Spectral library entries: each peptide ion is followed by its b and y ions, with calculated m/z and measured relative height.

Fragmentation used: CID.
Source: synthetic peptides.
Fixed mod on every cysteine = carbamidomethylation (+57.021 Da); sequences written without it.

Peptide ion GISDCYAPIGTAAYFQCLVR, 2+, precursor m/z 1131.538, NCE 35
373.172(5) <b4>
387.271(7) <y3>
533.202(13) <b5>
547.302(35) <y4>
614.811(6) <y10^2+>
643.322(3) <y11^2+>
675.361(71) <y5>
696.266(31) <b6>
748.390(16) <y13^2+>
767.303(156) <b7>
783.909(22) <y14^2+>
822.429(193) <y6>
864.356(16) <b8>
865.440(8) <y15^2+>
945.456(20) <y16^2+>
977.440(107) <b9>
985.492(185) <y7>
1034.461(28) <b10>
1056.530(164) <y8>
1103.027(83) <y19^2+>
1127.567(3) <y9>
1135.509(2) <b11>
1206.546(32) <b12>
1228.614(71) <y10>
1277.583(48) <b13>
1285.636(295) <y11>
1398.720(16) <y12>
1440.646(76) <b14>
1495.773(999) <y13>
1566.810(177) <y14>
1587.715(24) <b15>
1715.773(27) <b16>
1729.873(37) <y15>
1875.804(6) <b17>
1889.904(5) <y16>
1988.888(6) <b18>

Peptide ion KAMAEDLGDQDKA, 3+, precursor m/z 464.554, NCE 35
166.094(4) <b3^2+>
167.092(1) <y3^2+>
200.139(16) <b2>
218.150(37) <y2>
231.121(18) <y4^2+>
266.133(19) <b5^2+>
288.635(70) <y5^2+>
317.146(250) <y6^2+>
323.647(55) <b6^2+>
331.180(45) <b3>
333.177(88) <y3>
373.688(127) <y7^2+>
380.189(370) <b7^2+>
402.217(56) <b4>
408.700(144) <b8^2+>
431.201(66) <y8^2+>
466.213(4) <b9^2+>
495.722(28) <y9^2+>
530.242(106) <b10^2+>
531.241(130) <y10^2+>
531.260(130) <b5>
576.262(225) <y5>
587.756(77) <b11^2+>
632.280(107) <y12^2+>
633.284(807) <y6>
646.286(474) <b6>
651.803(999) <b12^2+>
746.368(14) <y7>
759.371(173) <b7>
816.392(50) <b8>
861.395(17) <y8>
931.419(10) <b9>
1059.478(3) <b10>
1061.475(1) <y10>
1174.505(11) <b11>

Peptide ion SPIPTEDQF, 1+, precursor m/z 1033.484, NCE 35
294.145(1) <y2>
298.176(1) <b3>
395.229(2) <b4>
409.172(7) <y3>
496.277(10) <b5>
538.214(17) <y4>
625.319(44) <b6>
639.262(6) <y5>
736.315(999) <y6>
740.346(91) <b7>
849.399(86) <y7>
868.405(92) <b8>
946.452(6) <y8>

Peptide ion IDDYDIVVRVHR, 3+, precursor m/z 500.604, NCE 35
175.119(13) <y1>
229.118(102) <b2>
284.177(6) <y4^2+>
312.178(2) <y2>
333.712(9) <y5^2+>
344.145(36) <b3>
383.246(29) <y6^2+>
411.246(5) <y3>
439.788(111) <y7^2+>
497.301(8) <y8^2+>
507.209(1) <b4>
567.347(1) <y4>
578.833(84) <y9^2+>
622.235(15) <b5>
636.346(999) <y10^2+>
663.346(12) <b11^2+>
666.416(2) <y5>
693.860(767) <y11^2+>
735.320(2) <b6>
765.484(1) <y6>
834.388(1) <b7>
933.456(1) <b8>
1089.557(1) <b9>
1188.626(1) <b10>

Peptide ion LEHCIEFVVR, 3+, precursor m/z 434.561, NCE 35
175.119(53) <y1>
187.132(25) <y3^2+>
243.134(31) <b2>
260.666(181) <y4^2+>
270.615(6) <b4^2+>
274.187(305) <y2>
325.187(11) <y5^2+>
327.157(89) <b5^2+>
373.256(401) <y3>
380.193(19) <b3>
381.729(10) <y6^2+>
391.679(465) <b6^2+>
461.744(22) <y7^2+>
465.213(177) <b7^2+>
514.747(49) <b8^2+>
520.324(999) <y4>
530.274(92) <y8^2+>
540.224(58) <b4>
564.281(7) <b9^2+>
594.795(47) <y9^2+>
649.367(198) <y5>
653.308(113) <b5>
762.451(3) <y6>
782.350(145) <b6>
922.482(1) <y7>
929.419(43) <b7>
1028.487(3) <b8>

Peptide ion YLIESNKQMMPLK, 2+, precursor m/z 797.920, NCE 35
260.197(30) <y2>
277.155(200) <b2>
357.250(483) <y3>
374.198(11) <y6^2+>
390.239(67) <b3>
438.246(6) <y7^2+>
488.290(171) <y4>
495.267(10) <y8^2+>
519.281(77) <b4>
538.783(100) <y9^2+>
554.279(34) <b9^2+>
603.305(158) <y10^2+>
606.313(21) <b5>
619.331(141) <y5>
659.846(999) <y11^2+>
668.325(42) <b11^2+>
716.389(215) <y12^2+>
720.356(103) <b6>
724.867(26) <b12^2+>
747.389(212) <y6>
848.451(57) <b7>
875.484(138) <y7>
976.510(92) <b8>
989.527(188) <y8>
1076.559(591) <y9>
1107.550(198) <b9>
1205.602(559) <y10>
1238.591(772) <b10>
1318.686(259) <y11>
1335.644(9) <b11>
1431.770(24) <y12>
1448.728(112) <b12>

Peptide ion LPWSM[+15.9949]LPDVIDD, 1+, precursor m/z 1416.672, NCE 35
397.223(17) <b3>
461.224(16) <y4>
484.255(6) <b4>
631.291(260) <b5>
673.304(235) <y6>
744.375(535) <b6>
786.388(112) <y7>
841.428(6) <b7>
933.423(86) <y8>
956.455(341) <b8>
1020.455(123) <y9>
1055.523(699) <b9>
1168.607(692) <b10>
1206.535(151) <y10>
1283.634(999) <b11>
1303.588(136) <y11>

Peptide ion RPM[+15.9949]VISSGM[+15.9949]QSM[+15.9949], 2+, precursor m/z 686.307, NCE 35
253.085(197) <y2>
254.161(78) <b2>
381.144(98) <y3>
394.210(1) <b7^2+>
401.197(19) <b3>
422.721(12) <b8^2+>
496.239(33) <b9^2+>
500.265(142) <b4>
528.179(80) <y4>
560.268(80) <b10^2+>
585.201(224) <y5>
603.784(717) <b11^2+>
613.349(999) <b5>
672.233(230) <y6>
700.381(299) <b6>
759.265(680) <y7>
787.413(202) <b7>
844.435(100) <b8>
872.349(104) <y8>
971.417(21) <y9>
991.470(340) <b9>
1118.453(50) <y10>
1119.529(477) <b10>
1206.561(267) <b11>
1215.505(1) <y11>

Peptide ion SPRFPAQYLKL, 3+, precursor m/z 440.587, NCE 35
132.102(28) <y1>
171.100(1) <b3^2+>
185.092(13) <b2>
187.144(2) <y3^2+>
244.634(31) <b4^2+>
260.197(144) <y2>
268.676(116) <y4^2+>
293.161(379) <b5^2+>
328.679(599) <b6^2+>
332.705(176) <y5^2+>
341.193(22) <b3>
368.224(13) <y6^2+>
373.281(216) <y3>
392.709(733) <b7^2+>
416.750(94) <y7^2+>
474.240(207) <b8^2+>
488.262(198) <b4>
490.284(27) <y8^2+>
530.782(134) <b9^2+>
536.344(999) <y4>
568.335(107) <y9^2+>
585.314(15) <b5>
594.830(121) <b10^2+>
616.861(69) <y10^2+>
656.352(320) <b6>
664.403(495) <y5>
735.440(36) <y6>
784.410(83) <b7>
832.493(7) <y7>
947.473(12) <b8>
979.561(1) <y8>
1060.557(44) <b9>

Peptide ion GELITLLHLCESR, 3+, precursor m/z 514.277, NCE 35
175.119(23) <y1>
187.071(119) <b2>
262.151(24) <y2>
276.116(11) <y4^2+>
300.155(163) <b3>
391.194(16) <y3>
401.187(227) <y6^2+>
413.239(193) <b4>
439.261(24) <b8^2+>
457.729(178) <y7^2+>
514.271(5) <y8^2+>
514.287(5) <b5>
551.224(15) <y4>
564.795(516) <y9^2+>
621.337(899) <y10^2+>
627.371(56) <b6>
640.339(44) <b11^2+>
677.879(999) <y11^2+>
683.855(20) <b12^2+>
740.455(44) <b7>
742.401(29) <y12^2+>
801.367(19) <y6>
877.514(6) <b8>
914.451(14) <y7>
1027.535(2) <y8>

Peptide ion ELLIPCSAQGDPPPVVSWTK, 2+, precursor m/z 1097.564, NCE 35
356.218(26) <b3>
434.240(10) <y3>
469.302(22) <b4>
521.272(59) <y4>
563.301(1) <y10^2+>
566.355(3) <b5>
591.811(1) <y11^2+>
620.340(26) <y5>
691.359(1) <y13^2+>
719.409(3) <y6>
726.385(6) <b6>
813.417(9) <b7>
816.461(17) <y7>
863.417(793) <y16^2+>
884.455(19) <b8>
913.514(38) <y8>
919.959(114) <y17^2+>
976.501(21) <y18^2+>
1010.567(999) <y9>
1012.513(56) <b9>
1033.043(5) <y19^2+>
1069.535(81) <b10>
1125.594(24) <y10>
1182.615(61) <y11>
1184.562(286) <b11>
1281.614(8) <b12>
1310.674(34) <y12>
1378.667(5) <b13>
1381.711(24) <y13>
1468.743(23) <y14>
1475.720(2) <b14>
1574.788(16) <b15>
1628.774(10) <y15>
1673.857(43) <b16>
1725.827(303) <y16>
1760.889(6) <b17>
1838.911(3) <y17>
1946.968(6) <b18>
1951.995(1) <y18>